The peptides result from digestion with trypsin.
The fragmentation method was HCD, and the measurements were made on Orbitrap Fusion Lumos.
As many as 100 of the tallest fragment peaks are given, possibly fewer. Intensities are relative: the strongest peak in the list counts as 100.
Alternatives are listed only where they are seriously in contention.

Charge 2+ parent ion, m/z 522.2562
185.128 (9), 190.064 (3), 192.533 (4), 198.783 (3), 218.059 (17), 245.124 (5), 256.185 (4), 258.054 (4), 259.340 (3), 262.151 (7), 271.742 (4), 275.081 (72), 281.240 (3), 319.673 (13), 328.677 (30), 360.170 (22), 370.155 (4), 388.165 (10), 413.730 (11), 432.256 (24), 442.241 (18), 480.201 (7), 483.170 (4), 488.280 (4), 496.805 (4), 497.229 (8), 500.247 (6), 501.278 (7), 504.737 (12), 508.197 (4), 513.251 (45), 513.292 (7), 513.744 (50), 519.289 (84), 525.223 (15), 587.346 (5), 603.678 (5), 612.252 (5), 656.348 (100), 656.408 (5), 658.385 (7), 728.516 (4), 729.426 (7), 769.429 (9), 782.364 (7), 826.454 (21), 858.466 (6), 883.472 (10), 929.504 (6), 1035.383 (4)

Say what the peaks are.
| m/z | ion |
|---|---|
| 262.151 | y2 |
| 432.256 | y4 |
| 519.289 | y5 |
| 656.348 | y6 |
| 328.677 | y6²⁺ |
| 769.429 | y7 |
| 826.454 | y8 |
| 413.730 | y8²⁺ |
| 883.472 | y9 |
| 442.241 | y9²⁺ |
| 218.059 | b2 |
| 275.081 | b3 |
| 388.165 | b4 |
| 525.223 | b5 |
| 612.252 | b6 |
| 782.364 | b8 |
| 245.124 | y2-NH3 |
| 501.278 | y5-H2O |
| 319.673 | y6-H2O²⁺ |
| 370.155 | b4-H2O |
| 190.064 | a2 |
| 360.170 | a4 |
| 497.229 | a5 |
| 513.251 | parent-H2O²⁺ |
| 513.744 | parent-NH3²⁺ |

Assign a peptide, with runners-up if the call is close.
{"C[Carbamidomethyl]GGIHSGLSR": 0.99}

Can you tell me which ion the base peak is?
It is y6 at m/z 656.348: the last 6 residues (HSGLSR), charge 1+.